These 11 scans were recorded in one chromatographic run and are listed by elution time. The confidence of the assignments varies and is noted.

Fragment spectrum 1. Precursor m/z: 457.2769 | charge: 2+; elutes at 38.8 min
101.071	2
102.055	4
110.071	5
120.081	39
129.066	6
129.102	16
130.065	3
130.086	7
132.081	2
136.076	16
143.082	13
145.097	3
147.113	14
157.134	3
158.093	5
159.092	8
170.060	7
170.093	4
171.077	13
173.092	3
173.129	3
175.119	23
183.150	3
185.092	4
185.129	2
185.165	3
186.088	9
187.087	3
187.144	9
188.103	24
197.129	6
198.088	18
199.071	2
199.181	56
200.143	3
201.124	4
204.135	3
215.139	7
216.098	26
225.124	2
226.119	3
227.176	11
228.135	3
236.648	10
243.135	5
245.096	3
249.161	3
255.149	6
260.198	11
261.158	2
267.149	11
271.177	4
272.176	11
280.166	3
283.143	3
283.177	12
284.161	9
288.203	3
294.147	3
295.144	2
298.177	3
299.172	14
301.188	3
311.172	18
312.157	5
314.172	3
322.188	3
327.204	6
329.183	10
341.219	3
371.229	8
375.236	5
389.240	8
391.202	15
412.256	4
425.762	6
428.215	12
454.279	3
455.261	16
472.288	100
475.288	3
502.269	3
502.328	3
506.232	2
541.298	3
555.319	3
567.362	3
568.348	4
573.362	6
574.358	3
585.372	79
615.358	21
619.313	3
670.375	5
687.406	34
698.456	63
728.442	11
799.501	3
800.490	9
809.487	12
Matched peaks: 175.119 is y(1) +R; 375.236 is y(3) +IS; 472.288 is y(4) +P; 236.648 is y(4)^2; 585.372 is y(5) +I; 698.456 is y(6) +L; 216.098 is b(2) +QS; 329.183 is b(3) +L; 158.093 is y(1)-NH3; 454.279 is y(4)-H2O; 455.261 is y(4)-NH3; 228.135 is y(4)-NH3^2; 567.362 is y(5)-H2O; 568.348 is y(5)-NH3; 341.219 is y(6)-NH3^2; 198.088 is b(2)-H2O; 199.071 is b(2)-NH3; 311.172 is b(3)-H2O; 312.157 is b(3)-NH3; 101.071 is a(1); 188.103 is a(2); 301.188 is a(3); 173.129 is internal-SL-CO; 199.181 is internal-LI-CO; 201.124 is internal-SL; 227.176 is internal-LI; 280.166 is internal-PIS-H2O; 298.177 is internal-PIS
Candidates, best first:
- QSLIPISR [probable]
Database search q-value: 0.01

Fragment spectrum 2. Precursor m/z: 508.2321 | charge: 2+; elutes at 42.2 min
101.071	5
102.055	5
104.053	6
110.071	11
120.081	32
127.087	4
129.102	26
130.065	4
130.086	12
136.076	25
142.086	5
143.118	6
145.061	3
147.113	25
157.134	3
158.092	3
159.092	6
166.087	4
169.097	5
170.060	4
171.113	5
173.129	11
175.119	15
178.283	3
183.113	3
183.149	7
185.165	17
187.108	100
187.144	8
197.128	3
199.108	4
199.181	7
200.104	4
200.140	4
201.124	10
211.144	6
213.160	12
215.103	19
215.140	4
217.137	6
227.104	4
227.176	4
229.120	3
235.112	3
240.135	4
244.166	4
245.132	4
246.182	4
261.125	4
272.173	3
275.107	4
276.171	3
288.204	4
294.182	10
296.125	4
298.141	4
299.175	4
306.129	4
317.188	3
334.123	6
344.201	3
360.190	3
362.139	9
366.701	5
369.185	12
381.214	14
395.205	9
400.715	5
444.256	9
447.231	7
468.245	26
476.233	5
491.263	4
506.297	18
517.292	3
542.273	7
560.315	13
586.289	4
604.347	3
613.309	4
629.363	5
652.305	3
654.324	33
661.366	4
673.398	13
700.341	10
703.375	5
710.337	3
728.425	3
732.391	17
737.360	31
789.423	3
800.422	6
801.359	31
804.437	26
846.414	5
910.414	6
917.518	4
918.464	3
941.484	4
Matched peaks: 147.113 is y(1) +K; 294.182 is y(2) +F; 381.214 is y(3) +S; 654.324 is y(5) +LC[+57.0215]; 801.359 is y(6) +M[+15.9949]; 215.103 is b(2) +VD; 362.139 is b(3) +M[+15.9949]; 129.102 is y(1)-H2O; 130.086 is y(1)-NH3; 276.171 is y(2)-H2O; 298.141 is b(3)-CH4SO; 187.108 is a(2); 476.233 is precursor-CH4SO^2; 104.053 is immonium M; 120.081 is immonium F
Candidates, best first:
- VDM[+15.9949]LC[+57.0215]SFK [possible]

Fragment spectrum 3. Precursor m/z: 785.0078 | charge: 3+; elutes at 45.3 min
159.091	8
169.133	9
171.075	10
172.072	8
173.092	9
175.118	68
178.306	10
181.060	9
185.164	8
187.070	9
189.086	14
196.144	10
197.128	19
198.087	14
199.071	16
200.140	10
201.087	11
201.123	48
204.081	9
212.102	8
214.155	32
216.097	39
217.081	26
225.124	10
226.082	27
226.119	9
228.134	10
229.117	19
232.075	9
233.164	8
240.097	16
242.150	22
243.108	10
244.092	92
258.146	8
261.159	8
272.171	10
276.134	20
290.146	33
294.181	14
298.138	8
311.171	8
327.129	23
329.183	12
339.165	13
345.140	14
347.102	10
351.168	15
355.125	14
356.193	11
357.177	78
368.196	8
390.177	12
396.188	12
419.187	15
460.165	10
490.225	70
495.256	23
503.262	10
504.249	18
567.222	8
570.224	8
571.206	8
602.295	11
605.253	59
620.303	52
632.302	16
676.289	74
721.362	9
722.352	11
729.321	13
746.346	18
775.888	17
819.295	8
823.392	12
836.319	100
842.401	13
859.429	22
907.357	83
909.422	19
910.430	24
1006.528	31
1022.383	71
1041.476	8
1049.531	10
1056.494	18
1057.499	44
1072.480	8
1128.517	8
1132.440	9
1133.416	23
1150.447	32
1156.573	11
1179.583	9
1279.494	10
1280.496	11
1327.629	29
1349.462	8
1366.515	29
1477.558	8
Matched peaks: no ion series assigned
Candidates, best first: unassigned

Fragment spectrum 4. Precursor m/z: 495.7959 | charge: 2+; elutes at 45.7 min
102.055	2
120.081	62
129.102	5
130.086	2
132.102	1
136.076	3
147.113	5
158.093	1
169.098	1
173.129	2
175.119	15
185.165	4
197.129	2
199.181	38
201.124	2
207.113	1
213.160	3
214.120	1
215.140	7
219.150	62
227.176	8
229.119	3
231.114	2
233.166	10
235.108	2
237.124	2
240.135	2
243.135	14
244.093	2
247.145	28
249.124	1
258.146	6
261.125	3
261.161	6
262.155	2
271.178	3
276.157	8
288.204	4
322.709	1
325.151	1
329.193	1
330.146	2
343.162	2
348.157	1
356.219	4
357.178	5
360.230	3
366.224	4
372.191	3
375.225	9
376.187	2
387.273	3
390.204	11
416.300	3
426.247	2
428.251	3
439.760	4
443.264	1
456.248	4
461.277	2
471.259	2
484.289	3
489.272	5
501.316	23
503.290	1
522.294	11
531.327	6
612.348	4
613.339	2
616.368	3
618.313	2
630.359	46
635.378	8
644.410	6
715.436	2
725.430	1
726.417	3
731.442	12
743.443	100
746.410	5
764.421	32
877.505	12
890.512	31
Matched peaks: 175.119 is y(1) +R; 288.204 is y(2) +I; 387.273 is y(3) +V; 501.316 is y(4) +N; 630.359 is y(5) +E; 743.443 is y(6) +L; 890.512 is y(7) +F; 247.145 is b(2) +VF; 360.230 is b(3) +L; 489.272 is b(4) +E; 158.093 is y(1)-NH3; 271.178 is y(2)-NH3; 484.289 is y(4)-NH3; 612.348 is y(5)-H2O; 725.430 is y(6)-H2O; 726.417 is y(6)-NH3; 471.259 is b(4)-H2O; 219.150 is a(2); 461.277 is a(4); 185.165 is internal-VI-CO; 213.160 is internal-VI; 214.120 is internal-NV; 215.140 is internal-LE-CO; 233.166 is internal-FL-CO; 243.135 is internal-LE; 244.093 is internal-EN; 261.161 is internal-FL; 325.151 is internal-ENV-H2O; 343.162 is internal-ENV; 357.178 is internal-LEN; 372.191 is internal-FLE-H2O; 390.204 is internal-FLE; 456.248 is internal-LENV; 102.055 is immonium E; 120.081 is immonium F
Candidates, best first:
- VFLENVIR picked at isotope +1 [probable]

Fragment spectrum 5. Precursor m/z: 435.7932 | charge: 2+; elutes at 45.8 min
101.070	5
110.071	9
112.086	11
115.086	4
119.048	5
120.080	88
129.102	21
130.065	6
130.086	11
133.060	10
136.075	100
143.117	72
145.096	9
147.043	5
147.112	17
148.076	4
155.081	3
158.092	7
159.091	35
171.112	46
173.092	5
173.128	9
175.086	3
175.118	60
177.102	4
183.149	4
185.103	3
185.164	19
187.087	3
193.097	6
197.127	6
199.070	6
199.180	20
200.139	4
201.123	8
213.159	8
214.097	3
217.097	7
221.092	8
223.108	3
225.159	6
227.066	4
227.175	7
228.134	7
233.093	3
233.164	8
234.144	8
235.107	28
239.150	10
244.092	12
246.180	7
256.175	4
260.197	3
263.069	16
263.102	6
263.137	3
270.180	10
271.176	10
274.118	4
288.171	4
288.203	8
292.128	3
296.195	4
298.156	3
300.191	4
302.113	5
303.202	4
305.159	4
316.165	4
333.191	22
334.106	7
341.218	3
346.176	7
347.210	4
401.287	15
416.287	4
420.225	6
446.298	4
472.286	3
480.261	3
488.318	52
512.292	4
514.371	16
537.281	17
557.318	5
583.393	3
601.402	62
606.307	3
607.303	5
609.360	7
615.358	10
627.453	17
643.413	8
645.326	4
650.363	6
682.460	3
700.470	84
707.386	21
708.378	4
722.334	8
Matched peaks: 175.118 is y(1) +R; 288.203 is y(2) +L; 401.287 is y(3) +L; 488.318 is y(4) +S; 601.402 is y(5) +L; 700.470 is y(6) +V; 171.112 is b(2) +AV; 270.180 is b(3) +V; 158.092 is y(1)-NH3; 271.176 is y(2)-NH3; 682.460 is y(6)-H2O; 143.117 is a(2); 300.191 is internal-VLS; 112.086 is immonium R-NH3
Candidates, best first:
- AVVLSLLR [probable]
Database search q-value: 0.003

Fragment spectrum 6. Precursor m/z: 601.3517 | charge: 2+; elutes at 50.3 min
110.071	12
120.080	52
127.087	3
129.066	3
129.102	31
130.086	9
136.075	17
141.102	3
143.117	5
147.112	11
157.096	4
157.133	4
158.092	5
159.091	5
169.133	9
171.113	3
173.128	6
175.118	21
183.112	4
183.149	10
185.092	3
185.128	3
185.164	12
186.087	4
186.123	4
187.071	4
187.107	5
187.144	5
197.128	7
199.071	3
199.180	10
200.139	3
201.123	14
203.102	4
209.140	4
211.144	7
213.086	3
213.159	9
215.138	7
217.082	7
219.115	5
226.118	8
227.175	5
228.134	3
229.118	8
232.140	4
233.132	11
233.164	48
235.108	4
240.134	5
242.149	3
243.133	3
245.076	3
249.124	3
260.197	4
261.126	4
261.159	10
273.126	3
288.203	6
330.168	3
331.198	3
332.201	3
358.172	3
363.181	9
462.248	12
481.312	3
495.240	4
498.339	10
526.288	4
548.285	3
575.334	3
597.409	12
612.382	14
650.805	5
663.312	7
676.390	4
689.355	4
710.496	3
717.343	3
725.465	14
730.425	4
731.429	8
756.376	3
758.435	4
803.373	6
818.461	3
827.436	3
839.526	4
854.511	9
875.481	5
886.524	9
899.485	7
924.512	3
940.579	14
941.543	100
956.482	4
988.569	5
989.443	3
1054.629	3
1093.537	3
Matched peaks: no ion series assigned
Candidates, best first: unassigned

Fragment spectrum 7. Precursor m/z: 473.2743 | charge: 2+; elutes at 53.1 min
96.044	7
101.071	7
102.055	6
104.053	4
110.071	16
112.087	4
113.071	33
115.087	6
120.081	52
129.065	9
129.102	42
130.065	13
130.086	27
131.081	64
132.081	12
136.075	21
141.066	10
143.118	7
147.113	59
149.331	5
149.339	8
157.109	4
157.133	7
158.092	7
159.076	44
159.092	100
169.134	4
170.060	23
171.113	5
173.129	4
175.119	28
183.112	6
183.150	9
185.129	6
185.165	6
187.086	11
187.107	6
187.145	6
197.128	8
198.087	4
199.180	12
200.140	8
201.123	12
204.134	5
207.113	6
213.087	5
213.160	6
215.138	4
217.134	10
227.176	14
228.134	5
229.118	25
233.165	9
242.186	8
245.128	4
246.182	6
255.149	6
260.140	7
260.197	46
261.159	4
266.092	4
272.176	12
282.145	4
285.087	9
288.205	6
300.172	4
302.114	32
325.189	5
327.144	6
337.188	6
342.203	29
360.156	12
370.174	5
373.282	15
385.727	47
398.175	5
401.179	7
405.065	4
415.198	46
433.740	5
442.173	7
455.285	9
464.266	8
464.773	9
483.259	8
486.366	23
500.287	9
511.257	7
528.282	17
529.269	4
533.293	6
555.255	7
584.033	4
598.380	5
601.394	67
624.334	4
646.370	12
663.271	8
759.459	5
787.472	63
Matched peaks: 147.113 is y(1) +K; 260.197 is y(2) +L; 373.282 is y(3) +L; 486.366 is y(4) +L; 601.394 is y(5) +D; 787.472 is y(6) +W; 159.076 is b(2) +GT; 129.102 is y(1)-H2O; 130.086 is y(1)-NH3; 242.186 is y(2)-H2O; 385.727 is y(6)-NH3^2; 141.066 is b(2)-H2O; 327.144 is b(3)-H2O; 442.173 is b(4)-H2O; 555.255 is b(5)-H2O; 131.081 is a(2); 464.266 is precursor-H2O^2; 199.180 is internal-LL-CO; 201.123 is internal-DL-CO; 227.176 is internal-LL; 229.118 is internal-DL; 302.114 is internal-WD; 342.203 is internal-DLL; 415.198 is internal-WDL; 455.285 is internal-DLLL; 528.282 is internal-WDLL; 159.092 is immonium W; 464.773 is precursor-H2O^2 iso1
Candidates, best first:
- GTWDLLLK [probable]
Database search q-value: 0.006

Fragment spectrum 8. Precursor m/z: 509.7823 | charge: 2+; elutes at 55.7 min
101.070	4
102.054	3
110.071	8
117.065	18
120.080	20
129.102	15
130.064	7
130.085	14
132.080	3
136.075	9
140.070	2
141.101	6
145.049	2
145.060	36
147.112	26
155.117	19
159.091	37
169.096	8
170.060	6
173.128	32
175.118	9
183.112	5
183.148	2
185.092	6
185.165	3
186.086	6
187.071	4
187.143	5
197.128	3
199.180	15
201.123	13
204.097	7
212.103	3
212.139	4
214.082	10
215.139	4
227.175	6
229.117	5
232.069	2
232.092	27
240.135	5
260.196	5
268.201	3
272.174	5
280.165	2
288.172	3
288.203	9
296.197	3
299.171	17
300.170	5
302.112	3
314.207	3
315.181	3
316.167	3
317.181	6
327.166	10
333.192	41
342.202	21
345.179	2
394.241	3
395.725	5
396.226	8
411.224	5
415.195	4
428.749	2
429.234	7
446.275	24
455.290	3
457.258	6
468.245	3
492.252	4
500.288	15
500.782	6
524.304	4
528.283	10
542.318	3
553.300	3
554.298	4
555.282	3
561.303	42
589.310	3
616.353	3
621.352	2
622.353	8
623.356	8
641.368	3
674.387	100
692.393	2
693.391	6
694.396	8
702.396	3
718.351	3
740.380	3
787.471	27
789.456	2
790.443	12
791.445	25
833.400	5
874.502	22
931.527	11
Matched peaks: 147.112 is y(1) +K; 333.192 is y(2) +W; 446.275 is y(3) +L; 561.303 is y(4) +D; 674.387 is y(5) +L; 874.502 is y(7) +TV; 931.527 is y(8) +G; 145.060 is b(2) +SG; 345.179 is b(4) +TV; 129.102 is y(1)-H2O; 130.085 is y(1)-NH3; 315.181 is y(2)-H2O; 316.167 is y(2)-NH3; 428.749 is y(7)-H2O^2; 457.258 is y(8)-H2O^2; 327.166 is b(4)-H2O; 555.282 is b(6)-H2O; 117.065 is a(2); 317.181 is a(4); 500.782 is precursor-H2O^2; 173.128 is internal-TV-CO; 183.112 is internal-TV-H2O; 201.123 is internal-TV; 229.117 is internal-LD; 272.174 is internal-LW-CO; 296.197 is internal-TVL-H2O; 300.170 is internal-LW; 314.207 is internal-TVL; 342.202 is internal-LDL; 415.195 is internal-DLW; 429.234 is internal-TVLD; 528.283 is internal-LDLW; 159.091 is immonium W
Candidates, best first:
- SGTVLDLWK [probable]
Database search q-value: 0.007

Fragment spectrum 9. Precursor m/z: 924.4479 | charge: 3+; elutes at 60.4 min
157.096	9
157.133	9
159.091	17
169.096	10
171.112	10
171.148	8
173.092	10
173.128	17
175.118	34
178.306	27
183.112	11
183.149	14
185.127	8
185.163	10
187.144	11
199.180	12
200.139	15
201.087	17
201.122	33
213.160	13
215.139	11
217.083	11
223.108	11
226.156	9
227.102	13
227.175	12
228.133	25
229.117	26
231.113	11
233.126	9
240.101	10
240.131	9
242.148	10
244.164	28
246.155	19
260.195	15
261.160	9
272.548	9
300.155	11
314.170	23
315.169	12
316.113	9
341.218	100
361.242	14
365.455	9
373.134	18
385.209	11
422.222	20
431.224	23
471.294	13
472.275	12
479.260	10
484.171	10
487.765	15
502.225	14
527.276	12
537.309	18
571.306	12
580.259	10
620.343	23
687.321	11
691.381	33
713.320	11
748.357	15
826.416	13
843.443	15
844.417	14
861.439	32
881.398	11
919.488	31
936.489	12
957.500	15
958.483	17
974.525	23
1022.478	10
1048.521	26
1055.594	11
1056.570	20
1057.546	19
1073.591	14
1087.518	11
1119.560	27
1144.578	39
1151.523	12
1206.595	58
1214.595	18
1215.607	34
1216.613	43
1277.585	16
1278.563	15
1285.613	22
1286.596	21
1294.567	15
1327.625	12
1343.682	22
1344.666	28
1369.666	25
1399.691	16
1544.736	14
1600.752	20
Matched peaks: no ion series assigned
Candidates, best first: unassigned

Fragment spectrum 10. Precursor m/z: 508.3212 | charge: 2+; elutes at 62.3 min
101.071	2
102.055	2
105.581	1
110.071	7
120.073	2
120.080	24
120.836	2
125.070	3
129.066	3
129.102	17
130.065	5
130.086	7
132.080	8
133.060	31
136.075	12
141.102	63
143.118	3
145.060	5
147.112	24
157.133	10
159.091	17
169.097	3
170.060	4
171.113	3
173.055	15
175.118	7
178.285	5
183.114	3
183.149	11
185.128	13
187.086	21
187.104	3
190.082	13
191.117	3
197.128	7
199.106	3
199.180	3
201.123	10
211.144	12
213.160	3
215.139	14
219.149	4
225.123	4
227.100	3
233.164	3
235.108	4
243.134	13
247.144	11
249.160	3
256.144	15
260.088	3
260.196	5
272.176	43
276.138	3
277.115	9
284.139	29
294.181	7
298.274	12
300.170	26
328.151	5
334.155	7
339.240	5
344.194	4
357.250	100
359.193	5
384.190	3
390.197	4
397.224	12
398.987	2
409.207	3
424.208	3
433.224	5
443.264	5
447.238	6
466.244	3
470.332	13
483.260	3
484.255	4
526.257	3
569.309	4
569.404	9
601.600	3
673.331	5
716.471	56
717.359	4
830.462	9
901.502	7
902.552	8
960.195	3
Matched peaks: no ion series assigned
Candidates, best first: no reliable match

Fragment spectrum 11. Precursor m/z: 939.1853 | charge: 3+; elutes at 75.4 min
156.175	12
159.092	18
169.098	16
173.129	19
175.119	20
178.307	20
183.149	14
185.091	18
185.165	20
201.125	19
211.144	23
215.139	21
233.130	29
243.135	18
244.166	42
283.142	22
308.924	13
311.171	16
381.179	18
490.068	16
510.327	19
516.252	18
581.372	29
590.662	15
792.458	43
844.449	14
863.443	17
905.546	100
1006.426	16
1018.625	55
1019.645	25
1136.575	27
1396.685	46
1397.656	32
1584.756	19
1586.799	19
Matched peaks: no ion series assigned
Candidates, best first: not identified

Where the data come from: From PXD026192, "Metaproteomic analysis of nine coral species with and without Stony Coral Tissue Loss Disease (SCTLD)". Sample details: organism: Meandrina meandrites; material: coral nubbin (tissue with skeleton). Proteins were cut into peptides with trypsin. Mass spectrometer: Orbitrap Fusion Lumos.